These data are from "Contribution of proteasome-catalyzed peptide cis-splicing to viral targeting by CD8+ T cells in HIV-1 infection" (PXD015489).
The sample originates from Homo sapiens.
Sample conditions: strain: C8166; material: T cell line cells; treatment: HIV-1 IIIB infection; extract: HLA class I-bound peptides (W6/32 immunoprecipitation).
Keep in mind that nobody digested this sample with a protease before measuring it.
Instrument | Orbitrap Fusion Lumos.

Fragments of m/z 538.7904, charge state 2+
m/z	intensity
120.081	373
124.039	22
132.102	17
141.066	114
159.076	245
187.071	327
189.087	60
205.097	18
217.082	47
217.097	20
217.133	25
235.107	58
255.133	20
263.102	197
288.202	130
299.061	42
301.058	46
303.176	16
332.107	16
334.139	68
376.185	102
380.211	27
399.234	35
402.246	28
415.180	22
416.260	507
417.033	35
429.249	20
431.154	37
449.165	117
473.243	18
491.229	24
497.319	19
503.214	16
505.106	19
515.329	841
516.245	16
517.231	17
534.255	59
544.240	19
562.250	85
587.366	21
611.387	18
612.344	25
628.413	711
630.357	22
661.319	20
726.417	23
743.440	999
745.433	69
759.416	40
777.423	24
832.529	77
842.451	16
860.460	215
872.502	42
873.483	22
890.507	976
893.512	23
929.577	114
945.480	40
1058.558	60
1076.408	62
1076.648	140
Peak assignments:
- 132.102: y1 +I
- 288.202: y2 +R
- 416.260: y3 +Q
- 515.329: y4 +V
- 628.413: y5 +L
- 743.440: y6 +D
- 890.507: y7 +F
- 187.071: b2 +GE
- 334.139: b3 +F
- 449.165: b4 +D
- 562.250: b5 +L
- 661.319: b6 +V
- 945.480: b8 +QR
- 473.243: b8++
- 399.234: y3-NH3
- 497.319: y4-H2O
- 611.387: y5-NH3
- 726.417: y6-NH3
- 872.502: y7-H2O
- 873.483: y7-NH3
- 431.154: b4-H2O
- 544.240: b5-H2O
- 159.076: a2
- 534.255: a5
- 235.107: internal FD-CO
- 263.102: internal FD
- 376.185: internal FDL
- 120.081: imm F
Top hit: GEFDLVQRI
P(correct): 0.99
Modified residues: none
Theoretical neutral mass: 1075.5662 Da
Error: +0.0 ppm
Cleavages seen: 7 of 8
Order taken from the database: G1-E2